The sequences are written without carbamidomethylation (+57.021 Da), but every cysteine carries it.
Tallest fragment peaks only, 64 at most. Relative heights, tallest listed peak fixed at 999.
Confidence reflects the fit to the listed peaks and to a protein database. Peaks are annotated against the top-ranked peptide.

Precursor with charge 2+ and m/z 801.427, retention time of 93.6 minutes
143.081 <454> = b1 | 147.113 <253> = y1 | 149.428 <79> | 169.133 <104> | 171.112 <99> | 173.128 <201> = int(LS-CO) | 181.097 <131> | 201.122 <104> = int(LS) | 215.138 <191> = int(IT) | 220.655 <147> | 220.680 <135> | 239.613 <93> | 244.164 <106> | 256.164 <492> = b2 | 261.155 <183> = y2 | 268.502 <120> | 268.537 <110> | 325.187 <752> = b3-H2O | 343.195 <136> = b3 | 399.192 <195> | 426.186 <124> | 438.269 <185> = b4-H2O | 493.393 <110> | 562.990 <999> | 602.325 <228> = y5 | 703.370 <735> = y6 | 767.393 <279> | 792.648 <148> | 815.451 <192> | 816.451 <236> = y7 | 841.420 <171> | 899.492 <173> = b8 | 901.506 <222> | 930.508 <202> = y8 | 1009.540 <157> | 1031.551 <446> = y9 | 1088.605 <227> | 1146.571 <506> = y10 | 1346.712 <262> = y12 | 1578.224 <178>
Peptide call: (+43.01)-VLSLDTNITNQVNK
Assignment confidence: confident, 99%
Modified residues: carbamylation on the N-terminus
Chemical formula: C67H116N20O25
Theoretical neutral mass: 1600.8420 Da
Matched intensity: 58%
Bonds covered: 11 of 13
Organism: Homo sapiens
Neutral mass: 1600.839 Da
Stretches of unproven order: N10-V12

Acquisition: This one is from Homo sapiens. Recorded for this sample: strain: NB4; material: cells; medium: RPMI-1640; method: label-free nanoLC-MS/MS, Q Exactive, Top10 HCD. The digest was prepared with trypsin. Peptide fragmentation: HCD.